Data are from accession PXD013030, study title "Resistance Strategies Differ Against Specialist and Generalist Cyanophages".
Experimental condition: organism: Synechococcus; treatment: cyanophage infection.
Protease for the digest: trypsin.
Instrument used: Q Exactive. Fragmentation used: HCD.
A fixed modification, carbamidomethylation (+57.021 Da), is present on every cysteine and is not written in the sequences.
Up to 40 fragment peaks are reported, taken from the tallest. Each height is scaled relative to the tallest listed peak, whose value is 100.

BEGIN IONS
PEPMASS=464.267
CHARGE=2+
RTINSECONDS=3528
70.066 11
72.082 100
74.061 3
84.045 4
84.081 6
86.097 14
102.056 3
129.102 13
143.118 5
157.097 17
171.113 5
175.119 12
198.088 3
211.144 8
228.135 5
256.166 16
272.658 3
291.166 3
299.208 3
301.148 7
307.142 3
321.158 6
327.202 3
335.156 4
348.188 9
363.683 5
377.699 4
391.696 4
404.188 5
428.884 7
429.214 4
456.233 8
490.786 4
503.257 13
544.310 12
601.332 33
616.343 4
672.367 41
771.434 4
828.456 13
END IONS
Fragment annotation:
* 291.17 = y_3 +SGK
* 348.19 = y_4 +G
* 544.31 = y_6 +PV
* 272.66 = y_6(2+)
* 601.33 = y_7 +G
* 672.37 = y_8 +A
* 771.43 = y_9 +V
* 828.46 = y_10 +G
* 157.10 = b_2 +VG
* 256.17 = b_3 +V
* 327.20 = b_4 +A
* 129.10 = a_2
* 299.21 = a_4
* 143.12 = int(VA-CO)
* 171.11 = int(VA)
* 228.14 = int(GVA)
* 301.15 = int(VGSG)
* 70.07 = immonium P
* 72.08 = immonium V
* 84.08 = immonium K-NH3
Best hit: VGVAGPVGSGK
Match confidence: almost certain, 99%
Not ruled out: none
Modifications: none; Molecular formula: C40H70N12O13; Explained intensity: 72%; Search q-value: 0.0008; Observed mass: 926.519 Da; Order not shown by the fragments: P6-V7, S9-K11